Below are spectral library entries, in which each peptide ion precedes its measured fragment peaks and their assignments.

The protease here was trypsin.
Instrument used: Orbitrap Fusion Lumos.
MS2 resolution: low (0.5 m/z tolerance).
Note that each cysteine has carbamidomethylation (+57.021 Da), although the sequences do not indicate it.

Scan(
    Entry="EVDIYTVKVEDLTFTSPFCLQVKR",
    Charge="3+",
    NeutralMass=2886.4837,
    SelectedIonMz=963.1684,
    peaks=[(120.10, 61, "imm F"), (129.15, 48), (157.02, 16, "y1-18"), (175.18, 34, "y1"), (183.09, 32), (196.95, 11), (201.15, 100, "a2"), (211.14, 23), (217.15, 61), (229.11, 43, "b2"), (231.09, 15), (243.15, 15), (244.23, 15), (245.16, 21), (249.12, 22), (303.12, 18, "y2"), (326.19, 51, "b3-18"), (327.17, 27), (332.05, 21), (344.05, 80, "b3"), (345.11, 11), (357.23, 15), (392.18, 21), (405.02, 16), (411.22, 22), (429.15, 28, "a4"), (439.41, 25), (457.26, 13, "b4"), (459.25, 18), (475.10, 27), (514.04, 14), (524.12, 27), (530.24, 40, "y4"), (532.12, 12), (557.26, 30), (558.21, 14), (574.34, 17), (593.24, 14), (628.20, 11), (643.42, 29, "y5"), (644.31, 13, "y5 isotope"), (646.05, 14), (668.16, 13), (685.06, 24), (686.31, 31), (704.32, 18), (720.21, 13), (721.30, 22, "b6"), (742.18, 14), (744.43, 12, "b13-18(2+)"), (767.42, 18), (784.71, 15), (802.32, 14, "b7-18"), (803.40, 41, "y6"), (804.31, 47), (819.26, 28), (832.29, 18), (856.71, 12, "y14(2+)"), (871.03, 12), (948.31, 14), (949.33, 12), (950.38, 15, "y7"), (1047.61, 15, "y8 or b9"), (1048.46, 19)]
)
Confidence: 99%

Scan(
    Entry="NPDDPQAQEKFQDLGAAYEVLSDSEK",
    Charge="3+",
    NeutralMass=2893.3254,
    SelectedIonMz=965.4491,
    peaks=[(115.06, 19), (120.10, 22, "imm F"), (127.03, 18), (129.16, 59), (136.12, 35, "imm Y"), (184.11, 17, "a2"), (195.18, 78), (207.09, 22), (212.09, 30, "b2"), (213.08, 14), (225.98, 56), (227.09, 17), (240.34, 26), (258.11, 20, "y2-18"), (292.10, 25), (293.19, 43), (297.13, 35), (310.17, 52), (328.10, 100), (338.10, 23), (363.16, 58, "y3"), (368.02, 27), (404.82, 26), (406.99, 26), (408.07, 49), (424.23, 24), (425.22, 50), (425.96, 29), (442.01, 50, "b4"), (458.73, 26), (478.15, 32, "y4"), (481.48, 17), (492.18, 27), (528.25, 16), (539.04, 28, "b5"), (554.12, 23), (565.15, 21, "y5"), (566.27, 37), (573.68, 25), (608.20, 32), (618.16, 18), (624.23, 19), (634.25, 19, "y17(3+)"), (638.00, 19), (678.28, 89, "y6"), (679.39, 50, "y6 isotope"), (682.24, 16), (691.72, 26), (700.47, 45), (701.24, 18), (739.88, 26), (748.71, 24), (777.33, 56, "y7"), (782.54, 21), (790.12, 36), (794.35, 22), (813.94, 17, "b14(2+)"), (818.91, 34), (831.33, 21), (849.30, 20, "b8-17"), (866.97, 27), (906.18, 19), (950.49, 20, "y17(2+)"), (1033.42, 17)]
)
Confidence: 99%